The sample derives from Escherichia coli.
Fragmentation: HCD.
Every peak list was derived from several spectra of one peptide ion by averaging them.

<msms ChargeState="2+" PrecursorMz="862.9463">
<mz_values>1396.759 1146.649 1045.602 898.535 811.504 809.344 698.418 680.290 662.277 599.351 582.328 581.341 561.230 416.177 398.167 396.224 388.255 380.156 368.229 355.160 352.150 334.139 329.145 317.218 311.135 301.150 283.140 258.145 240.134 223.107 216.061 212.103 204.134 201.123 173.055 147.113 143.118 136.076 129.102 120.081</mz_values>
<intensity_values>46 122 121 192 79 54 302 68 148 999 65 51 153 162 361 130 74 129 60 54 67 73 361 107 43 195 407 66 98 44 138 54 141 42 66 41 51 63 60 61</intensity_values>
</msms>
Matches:
  (+43.01)-DGISYTFSIVPNALGK: 0.99
PTMs: carbamylation on the N-terminus
Molecular formula: C78H121N19O25
Matched intensity: 91%
Stretches of unproven order: D1-G2, P11-N12
What each peak is: 599.351: y6, 283.140: PNA internal, 398.167: b4-H2O, 329.145: b3, 698.418: y7, 301.150: a3, 898.535: y9, 416.177: b4, 561.230: b5-H2O, 662.277: b6-H2O, 204.134: y2, 216.061: b2, 396.224: PNAL internal, 1146.649: y11, 1045.602: y10, 317.218: y3, 240.134: GIS-H2O internal, 811.504: y8, 388.255: y4, 334.139: SYT-H2O internal, 680.290: b6, 352.150: SYT internal, 258.145: GIS internal, 582.328: y6-NH3, 136.076: immonium Y, 120.081: immonium F, 129.102: y1-H2O, 809.344: b7-H2O, 212.103: PN internal, 311.135: b3-H2O, 201.123: IS internal, 147.113: y1